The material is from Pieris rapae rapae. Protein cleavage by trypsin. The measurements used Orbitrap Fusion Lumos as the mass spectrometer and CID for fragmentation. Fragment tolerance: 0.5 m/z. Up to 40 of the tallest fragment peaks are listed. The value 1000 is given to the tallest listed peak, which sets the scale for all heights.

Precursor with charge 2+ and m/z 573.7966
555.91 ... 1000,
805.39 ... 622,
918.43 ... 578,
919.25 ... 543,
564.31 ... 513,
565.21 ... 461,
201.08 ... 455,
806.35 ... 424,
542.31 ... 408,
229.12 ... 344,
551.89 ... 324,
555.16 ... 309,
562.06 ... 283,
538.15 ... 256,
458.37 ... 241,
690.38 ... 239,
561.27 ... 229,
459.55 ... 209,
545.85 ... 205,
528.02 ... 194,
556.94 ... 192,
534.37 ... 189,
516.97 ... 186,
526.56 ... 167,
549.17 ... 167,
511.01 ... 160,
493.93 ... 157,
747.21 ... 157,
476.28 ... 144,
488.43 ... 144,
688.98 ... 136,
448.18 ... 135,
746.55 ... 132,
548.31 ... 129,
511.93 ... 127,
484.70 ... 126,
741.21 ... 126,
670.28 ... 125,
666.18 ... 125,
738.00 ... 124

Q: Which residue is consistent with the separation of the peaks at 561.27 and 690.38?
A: They sit 129.11 apart, and that matches glutamate (E) (residue mass 129.04).

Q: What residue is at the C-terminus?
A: Lysine (K)

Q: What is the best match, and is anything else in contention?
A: DLLDEIDSVK (confidence 99%)

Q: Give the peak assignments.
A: a2 = 201.08 | b2 = 229.12 | y4 = 448.18 | y5 = 561.27 | p-H2O++ = 564.31 | y6 = 690.38 | y7 = 805.39 | y8 = 918.43

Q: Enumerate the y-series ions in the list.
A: y4, y5, y6, y7 and y8.